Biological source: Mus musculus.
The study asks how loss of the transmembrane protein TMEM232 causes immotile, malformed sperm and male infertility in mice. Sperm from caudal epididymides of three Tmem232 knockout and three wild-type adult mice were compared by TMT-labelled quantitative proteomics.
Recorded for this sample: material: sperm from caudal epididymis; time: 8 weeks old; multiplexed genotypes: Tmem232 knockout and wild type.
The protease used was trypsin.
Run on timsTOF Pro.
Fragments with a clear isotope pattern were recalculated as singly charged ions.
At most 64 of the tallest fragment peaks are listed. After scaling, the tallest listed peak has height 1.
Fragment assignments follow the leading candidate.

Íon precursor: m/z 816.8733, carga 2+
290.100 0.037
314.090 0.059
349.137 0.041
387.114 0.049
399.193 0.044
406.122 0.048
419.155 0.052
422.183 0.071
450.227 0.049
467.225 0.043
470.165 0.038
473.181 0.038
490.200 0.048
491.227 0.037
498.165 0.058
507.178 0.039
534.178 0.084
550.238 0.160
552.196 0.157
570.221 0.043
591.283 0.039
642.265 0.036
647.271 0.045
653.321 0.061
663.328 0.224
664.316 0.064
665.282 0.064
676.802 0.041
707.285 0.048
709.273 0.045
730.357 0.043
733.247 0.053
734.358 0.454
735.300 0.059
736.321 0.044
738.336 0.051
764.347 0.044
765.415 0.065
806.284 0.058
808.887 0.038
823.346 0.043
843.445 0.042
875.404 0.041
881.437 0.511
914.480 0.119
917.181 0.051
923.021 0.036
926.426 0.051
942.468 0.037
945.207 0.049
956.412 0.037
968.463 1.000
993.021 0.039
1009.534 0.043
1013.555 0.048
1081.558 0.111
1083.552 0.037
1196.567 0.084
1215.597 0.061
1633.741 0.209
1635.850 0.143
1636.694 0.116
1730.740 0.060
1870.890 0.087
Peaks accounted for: 422.18 -> y3 | 550.24 -> y4 | 663.33 -> y5 | 734.36 -> y6 | 881.44 -> y7 | 968.46 -> y8 | 1081.56 -> y9 | 1196.57 -> y10 | 552.20 -> b5 | 665.28 -> b6 | 419.16 -> b4-H2O | 534.18 -> b5-H2O | 647.27 -> b6-H2O | 290.10 -> int DSS
Best candidate: FDSSDLSFAIQC[Carbamidomethyl]SR, very high
Formula: C69H105N19O25S | Calculated mass: 1631.7250 Da | Error: +4.3 ppm | Explained intensity: 52% | Source protein: TFG protein (Tfg, Q9Z1A1) | Taxon: Mus musculus | Measured neutral mass: 1631.732 Da | Cleavage: one end was not made by the enzyme